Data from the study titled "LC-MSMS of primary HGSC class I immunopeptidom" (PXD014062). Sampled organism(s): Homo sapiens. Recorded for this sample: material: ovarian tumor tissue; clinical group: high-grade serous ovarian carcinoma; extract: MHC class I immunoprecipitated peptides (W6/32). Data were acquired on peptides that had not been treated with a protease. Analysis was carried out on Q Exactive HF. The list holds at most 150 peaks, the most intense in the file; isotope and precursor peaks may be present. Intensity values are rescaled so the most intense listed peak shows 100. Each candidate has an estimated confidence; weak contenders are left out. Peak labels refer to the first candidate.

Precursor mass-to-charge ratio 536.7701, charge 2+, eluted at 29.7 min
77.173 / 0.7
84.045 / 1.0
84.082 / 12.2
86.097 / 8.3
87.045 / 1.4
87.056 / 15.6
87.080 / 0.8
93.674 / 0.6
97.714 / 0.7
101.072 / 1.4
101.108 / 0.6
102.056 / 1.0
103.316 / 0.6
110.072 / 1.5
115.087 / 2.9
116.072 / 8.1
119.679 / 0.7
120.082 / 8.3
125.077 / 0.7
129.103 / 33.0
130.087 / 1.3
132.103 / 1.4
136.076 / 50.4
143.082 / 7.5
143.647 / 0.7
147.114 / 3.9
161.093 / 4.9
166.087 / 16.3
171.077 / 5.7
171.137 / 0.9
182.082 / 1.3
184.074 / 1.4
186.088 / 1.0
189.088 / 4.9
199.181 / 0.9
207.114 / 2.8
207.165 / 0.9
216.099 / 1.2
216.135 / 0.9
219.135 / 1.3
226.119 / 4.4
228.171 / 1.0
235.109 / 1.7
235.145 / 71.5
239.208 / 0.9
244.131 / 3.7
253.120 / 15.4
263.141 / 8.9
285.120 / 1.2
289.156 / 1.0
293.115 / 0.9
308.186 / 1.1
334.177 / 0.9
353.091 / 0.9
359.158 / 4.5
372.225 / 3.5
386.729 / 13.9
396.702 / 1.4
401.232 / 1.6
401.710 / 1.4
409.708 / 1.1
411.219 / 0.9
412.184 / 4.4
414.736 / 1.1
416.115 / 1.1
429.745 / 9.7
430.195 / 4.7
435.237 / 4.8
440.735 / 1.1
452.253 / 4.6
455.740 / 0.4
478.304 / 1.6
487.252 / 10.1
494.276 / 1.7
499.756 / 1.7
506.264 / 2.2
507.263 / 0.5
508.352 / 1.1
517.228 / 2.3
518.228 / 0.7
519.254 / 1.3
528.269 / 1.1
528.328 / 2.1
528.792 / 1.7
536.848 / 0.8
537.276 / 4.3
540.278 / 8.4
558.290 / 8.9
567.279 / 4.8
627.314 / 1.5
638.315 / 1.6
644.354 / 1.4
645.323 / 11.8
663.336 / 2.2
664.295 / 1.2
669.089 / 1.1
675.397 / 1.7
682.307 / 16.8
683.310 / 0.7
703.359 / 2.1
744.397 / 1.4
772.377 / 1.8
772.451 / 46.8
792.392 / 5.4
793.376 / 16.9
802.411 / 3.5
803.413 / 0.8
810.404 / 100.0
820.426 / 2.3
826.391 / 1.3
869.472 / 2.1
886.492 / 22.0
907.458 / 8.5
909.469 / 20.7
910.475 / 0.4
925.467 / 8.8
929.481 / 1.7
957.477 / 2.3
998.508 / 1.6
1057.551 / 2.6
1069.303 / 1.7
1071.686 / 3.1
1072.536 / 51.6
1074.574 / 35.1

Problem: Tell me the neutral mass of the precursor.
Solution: Taking the proton mass 1.00728 off the m/z and then multiplying by 2 gives 1071.526 Da.

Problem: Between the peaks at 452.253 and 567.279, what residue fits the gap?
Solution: The gap is 115.026, which matches aspartate (D), residue mass 115.027.

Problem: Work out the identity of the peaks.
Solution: 166.087 y1, 253.120 y2, 452.253 y4, 567.279 y5, 682.307 y6, 810.404 y7, 909.469 y8, 263.141 b2, 506.264 b4, 820.426 b7, 907.458 b8, 235.109 y2-H2O, 664.295 y6-H2O, 792.392 y7-H2O, 793.376 y7-NH3, 396.702 y7-H2O 2+, 802.411 b7-H2O, 401.710 b7-H2O 2+, 235.145 a2, 1072.536 p, 216.135 int KD-CO, 228.171 int VK, 244.131 int KD, 359.158 int KDD, 430.195 int DDKA, 487.252 int KDDK, 84.082 imm(K-NH3), 101.108 imm(K), 120.082 imm(F), 136.076 imm(Y), 507.263 b4 iso1, 683.310 y6 iso1, 803.413 b7-H2O iso1, 910.475 y8 iso1

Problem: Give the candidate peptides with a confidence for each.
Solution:
* YVKDDKASF | 0.99

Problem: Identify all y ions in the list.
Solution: y1, y2, y4, y5, y6, y7 and y8.

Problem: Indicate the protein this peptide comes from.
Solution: E3 ubiquitin-protein ligase MYCBP2 (MYCBP2, O75592), residues 2127 to 2135.

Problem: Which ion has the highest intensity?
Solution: m/z 810.404, ion y7, the last 7 residues (KDDKASF), charge 1+.